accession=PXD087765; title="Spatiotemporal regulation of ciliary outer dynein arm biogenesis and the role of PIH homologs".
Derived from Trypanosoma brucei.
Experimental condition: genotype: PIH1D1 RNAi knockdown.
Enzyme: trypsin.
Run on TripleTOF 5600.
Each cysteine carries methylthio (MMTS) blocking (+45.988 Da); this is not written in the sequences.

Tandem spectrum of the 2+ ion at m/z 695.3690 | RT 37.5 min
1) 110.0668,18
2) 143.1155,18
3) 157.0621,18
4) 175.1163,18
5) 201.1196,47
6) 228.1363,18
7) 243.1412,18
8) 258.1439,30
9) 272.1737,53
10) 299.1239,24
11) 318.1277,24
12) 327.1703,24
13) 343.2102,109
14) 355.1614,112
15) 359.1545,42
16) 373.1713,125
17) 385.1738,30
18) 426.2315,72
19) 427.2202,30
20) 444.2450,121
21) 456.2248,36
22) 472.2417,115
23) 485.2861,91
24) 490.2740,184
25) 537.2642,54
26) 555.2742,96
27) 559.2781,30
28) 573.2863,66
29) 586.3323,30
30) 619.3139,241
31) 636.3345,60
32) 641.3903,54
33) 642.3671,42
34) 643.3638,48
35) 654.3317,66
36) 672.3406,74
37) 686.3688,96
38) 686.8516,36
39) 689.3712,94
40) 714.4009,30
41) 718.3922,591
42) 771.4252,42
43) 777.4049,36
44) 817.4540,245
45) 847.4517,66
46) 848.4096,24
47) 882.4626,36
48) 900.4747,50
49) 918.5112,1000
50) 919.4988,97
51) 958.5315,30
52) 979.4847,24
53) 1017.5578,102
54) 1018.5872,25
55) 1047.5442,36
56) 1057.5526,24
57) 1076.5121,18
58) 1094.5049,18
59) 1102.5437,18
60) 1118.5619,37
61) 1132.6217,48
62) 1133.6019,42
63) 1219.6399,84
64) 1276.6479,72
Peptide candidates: {"LGSDVTVVEFAPR": "confident"}
PTMs: none | Calculated mass: 1388.7300 Da | Precursor error: -4.7 ppm | Bond coverage: 12 of 12 | From protein: Dihydrolipoyl dehydrogenase (Q04933) | Residues: 205-217 | Taxon: Trypanosoma brucei | Measured neutral mass: 1388.723 Da | Residues the ladder does not order: none
Assigned peaks: 175.1163 = y1, 272.1737 = y2, 343.2102 = y3, 490.2740 = y4, 619.3139 = y5, 718.3922 = y6, 817.4540 = y7, 918.5112 = y8, 1017.5578 = y9, 1132.6217 = y10, 1219.6399 = y11, 1276.6479 = y12, 258.1439 = b3, 373.1713 = b4, 472.2417 = b5, 573.2863 = b6, 672.3406 = b7, 771.4252 = b8, 900.4747 = b9, 1047.5442 = b10, 1118.5619 = b11, 355.1614 = b4-H2O, 555.2742 = b6-H2O, 654.3317 = b7-H2O, 882.4626 = b9-H2O, 143.1155 = a2, 444.2450 = a5, 686.3688 = precursor-H2O++, 686.8516 = precursor-NH3++, 201.1196 = int VT, 359.1545 = int GSDV